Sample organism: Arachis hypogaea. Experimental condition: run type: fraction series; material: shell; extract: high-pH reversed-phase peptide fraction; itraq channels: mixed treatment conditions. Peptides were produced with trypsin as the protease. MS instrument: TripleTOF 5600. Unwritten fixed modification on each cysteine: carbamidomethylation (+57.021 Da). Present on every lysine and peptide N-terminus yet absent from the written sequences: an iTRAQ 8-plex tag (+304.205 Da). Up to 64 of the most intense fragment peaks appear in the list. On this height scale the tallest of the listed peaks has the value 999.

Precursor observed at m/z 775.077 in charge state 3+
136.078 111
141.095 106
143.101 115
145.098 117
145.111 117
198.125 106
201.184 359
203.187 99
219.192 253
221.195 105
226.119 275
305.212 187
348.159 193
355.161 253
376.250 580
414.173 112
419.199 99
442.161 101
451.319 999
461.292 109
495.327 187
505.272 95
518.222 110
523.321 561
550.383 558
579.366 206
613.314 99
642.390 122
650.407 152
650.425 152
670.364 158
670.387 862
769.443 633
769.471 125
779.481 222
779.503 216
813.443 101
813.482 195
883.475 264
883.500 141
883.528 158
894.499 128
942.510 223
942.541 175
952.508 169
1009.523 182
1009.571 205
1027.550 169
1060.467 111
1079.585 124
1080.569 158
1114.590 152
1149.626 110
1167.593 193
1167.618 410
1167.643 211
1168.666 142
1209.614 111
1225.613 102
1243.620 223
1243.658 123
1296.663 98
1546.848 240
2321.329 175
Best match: AFFVNSGSEAN(+0.98)DTQVK - 60%; or AFFVNSGSEANDTQVK as its M+1 isotope - 30%
Deamidation and a 13C precursor both add about 1 Da.
Assignments (top candidate):
451.319	y1
670.387	b3
769.443	b4
376.250	b1
523.321	b2
550.383	y2
1243.620	b9
779.503	y4
305.212	tag ion
495.327	a2
1009.523	b7-H2O
1027.550	b7
952.508	b6-H2O
1080.569	y7
1114.590	b8
883.500	b5
642.390	a3
1209.614	y8
1225.613	b9-H2O
1296.663	y9
505.272	y6^2+